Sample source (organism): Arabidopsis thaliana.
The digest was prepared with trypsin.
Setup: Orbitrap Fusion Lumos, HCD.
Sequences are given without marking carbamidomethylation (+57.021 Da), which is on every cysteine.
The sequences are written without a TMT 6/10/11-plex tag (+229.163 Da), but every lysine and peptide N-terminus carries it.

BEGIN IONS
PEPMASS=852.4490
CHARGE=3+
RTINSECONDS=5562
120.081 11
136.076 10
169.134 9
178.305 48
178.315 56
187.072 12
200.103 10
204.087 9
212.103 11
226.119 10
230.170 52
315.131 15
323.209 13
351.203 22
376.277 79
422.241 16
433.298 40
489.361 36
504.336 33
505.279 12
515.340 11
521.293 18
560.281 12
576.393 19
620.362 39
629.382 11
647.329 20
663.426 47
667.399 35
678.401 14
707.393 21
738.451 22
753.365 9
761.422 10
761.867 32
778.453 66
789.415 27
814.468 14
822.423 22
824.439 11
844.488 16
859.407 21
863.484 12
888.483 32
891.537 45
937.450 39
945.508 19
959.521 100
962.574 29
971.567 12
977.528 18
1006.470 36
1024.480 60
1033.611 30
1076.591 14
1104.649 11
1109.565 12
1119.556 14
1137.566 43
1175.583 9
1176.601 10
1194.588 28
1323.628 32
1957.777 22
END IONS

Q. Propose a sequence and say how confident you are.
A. ITANCVAPGPVATEMFYAGK
Match probability: 0.99

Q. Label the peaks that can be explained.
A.
376.277 → y1
433.298 → y2
504.336 → y3
667.399 → y4
814.468 → y5
945.508 → y6
515.340 → b3
629.382 → b4
789.415 → b5
888.483 → b6
959.521 → b7
761.422 → a5
226.119 → int(APG)
351.203 → int(PGPV)
422.241 → int(PGPVA)
120.081 → Imm-F
136.076 → Imm-Y
230.170 → tag ion

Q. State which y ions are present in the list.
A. y1, y2, y3, y4, y5 and y6.